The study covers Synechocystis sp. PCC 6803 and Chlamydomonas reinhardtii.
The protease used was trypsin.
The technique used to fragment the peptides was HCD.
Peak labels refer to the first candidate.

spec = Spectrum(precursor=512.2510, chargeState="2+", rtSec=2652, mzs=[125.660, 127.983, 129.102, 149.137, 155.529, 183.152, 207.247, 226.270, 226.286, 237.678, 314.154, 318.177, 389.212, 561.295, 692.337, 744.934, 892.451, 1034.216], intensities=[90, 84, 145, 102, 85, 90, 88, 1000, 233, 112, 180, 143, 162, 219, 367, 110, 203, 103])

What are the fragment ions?
y4+: 318.177
y5+: 389.212
y7+: 561.295
y8+: 692.337
y10+: 892.451
y1-H2O+: 129.102
b3-H2O+: 314.154

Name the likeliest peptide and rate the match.
  MSIMATAGGGK (near certain, 99%)

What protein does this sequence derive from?
Alpha-1,4 glucan phosphorylase (CHLRE_12g552200v5, A8IYK1, Chlamydomonas reinhardtii), residues 964 to 974 (shared; other genes: 1).

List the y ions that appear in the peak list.
y4, y5, y7, y8 and y10.

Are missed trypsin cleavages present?
Missed sites: 0.